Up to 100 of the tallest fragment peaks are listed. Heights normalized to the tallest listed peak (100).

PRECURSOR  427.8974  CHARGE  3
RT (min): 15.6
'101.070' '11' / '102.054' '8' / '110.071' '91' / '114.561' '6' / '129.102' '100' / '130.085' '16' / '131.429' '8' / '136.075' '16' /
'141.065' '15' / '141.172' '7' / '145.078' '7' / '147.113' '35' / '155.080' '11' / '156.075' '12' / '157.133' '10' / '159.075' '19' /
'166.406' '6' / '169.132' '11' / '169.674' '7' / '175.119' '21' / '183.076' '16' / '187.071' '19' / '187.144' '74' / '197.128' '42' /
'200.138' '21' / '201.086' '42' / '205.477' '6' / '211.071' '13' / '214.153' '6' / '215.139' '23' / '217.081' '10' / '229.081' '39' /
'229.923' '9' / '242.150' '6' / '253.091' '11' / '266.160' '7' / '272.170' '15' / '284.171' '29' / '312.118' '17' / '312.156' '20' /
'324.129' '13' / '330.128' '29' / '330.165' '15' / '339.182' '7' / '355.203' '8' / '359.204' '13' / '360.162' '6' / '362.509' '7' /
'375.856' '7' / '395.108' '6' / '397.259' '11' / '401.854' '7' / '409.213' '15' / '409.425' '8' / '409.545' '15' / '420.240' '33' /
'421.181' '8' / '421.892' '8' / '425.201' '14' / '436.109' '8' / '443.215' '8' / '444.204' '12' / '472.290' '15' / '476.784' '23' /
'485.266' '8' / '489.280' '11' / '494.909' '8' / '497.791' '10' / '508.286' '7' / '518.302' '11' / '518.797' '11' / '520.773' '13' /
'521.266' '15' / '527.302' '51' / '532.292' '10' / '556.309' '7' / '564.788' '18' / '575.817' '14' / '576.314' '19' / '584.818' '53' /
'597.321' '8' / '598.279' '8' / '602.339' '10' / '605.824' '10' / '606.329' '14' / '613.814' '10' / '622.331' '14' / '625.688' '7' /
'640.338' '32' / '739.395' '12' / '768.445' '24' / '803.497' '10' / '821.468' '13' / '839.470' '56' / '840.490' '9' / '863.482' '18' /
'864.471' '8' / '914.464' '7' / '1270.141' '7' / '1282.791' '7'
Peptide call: (ac)-ADTIAKNELHK 99%
Calculated mass: 1280.6725 Da | Precursor mass error: -1.6 ppm | Bond coverage: 9 of 10 | Protein: Septin-11 (SEPTIN11, Q9NVA2) | Position in protein: 185-195 | Observed mass: 1280.670 Da
Assignments:
129.102 → y1-H2O+
110.071 → imm. H
187.144 → TI-CO internal
839.470 → y7+
584.818 → y10++
527.302 → y9++
197.128 → TI-H2O internal
201.086 → a2+
229.081 → b2+
147.113 → y1+
420.240 → y7++
640.338 → y5+
330.128 → b3+
284.171 → y2+
768.445 → y6+
215.139 → TI internal
476.784 → y8++
200.138 → AK internal
312.156 → y5-NH3++
576.314 → y10-NH3++
312.118 → b3-H2O+
130.085 → y1-NH3+
330.165 → DTI internal
622.331 → y5-H2O+
425.201 → b4-H2O+
575.817 → y10-H2O++
821.468 → y7-H2O+
211.071 → b2-H2O+
518.797 → y9-NH3++
518.302 → y9-H2O++
397.259 → y3+
217.081 → DT internal
443.215 → b4+
421.892 → precursor-H2O+++
102.054 → imm. E
508.286 → y4-H2O+
266.160 → y2-H2O+

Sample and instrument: The biological source of the sample is Homo sapiens. The sample was digested using trypsin. Ions fragmented via HCD.